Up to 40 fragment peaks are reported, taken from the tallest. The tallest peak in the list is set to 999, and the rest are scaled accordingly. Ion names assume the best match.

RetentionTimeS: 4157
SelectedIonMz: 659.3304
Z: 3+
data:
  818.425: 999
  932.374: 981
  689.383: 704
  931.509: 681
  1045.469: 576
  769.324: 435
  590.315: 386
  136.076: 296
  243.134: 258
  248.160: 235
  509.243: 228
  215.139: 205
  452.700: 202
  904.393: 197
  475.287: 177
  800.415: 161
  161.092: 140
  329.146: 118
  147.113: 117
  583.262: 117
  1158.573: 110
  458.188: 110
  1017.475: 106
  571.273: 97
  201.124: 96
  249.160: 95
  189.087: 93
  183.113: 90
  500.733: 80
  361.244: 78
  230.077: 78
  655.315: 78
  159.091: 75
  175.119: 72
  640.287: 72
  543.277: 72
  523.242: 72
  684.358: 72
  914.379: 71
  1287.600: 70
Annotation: 136.08 is immonium Y; 147.11 is y1; 159.09 is immonium W; 161.09 is a2; 189.09 is b2; 215.14 is IT internal; 230.08 is DN internal; 243.13 is LE internal; 248.16 is y2; 329.15 is VDN internal; 361.24 is y3; 458.19 is EVDN internal; 475.29 is y4; 523.24 is b9 2+; 583.26 is b5; 590.32 is y5; 640.29 is b6; 689.38 is y6; 769.32 is b7; 800.42 is y7-H2O; 818.43 is y7; 914.38 is b8-H2O; 931.51 is y8; 1017.48 is a9; 1045.47 is b9; 1287.60 is b11
Proposed peptides: {"TSAWHGEYILEVDNITK": 0.99}
Calculated monoisotopic mass: 1974.9687 Da
Cleavages seen: 12 of 16
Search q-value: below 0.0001
Source protein: Ribose/galactose/methyl galactoside import ATP-binding protein (Pden_1683, A1B2N6)
Position in protein: 5-21

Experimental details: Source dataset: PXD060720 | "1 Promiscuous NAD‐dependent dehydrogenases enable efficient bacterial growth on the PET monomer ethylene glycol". Sample from Paracoccus denitrificans SD1. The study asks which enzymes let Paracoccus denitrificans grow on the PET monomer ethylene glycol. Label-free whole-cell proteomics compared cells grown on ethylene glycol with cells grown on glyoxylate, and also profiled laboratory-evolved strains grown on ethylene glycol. Experimental condition: material: cells. Cleaved with trypsin. Mass spectrometer: Orbitrap Exploris 480. Fragmentation method: HCD.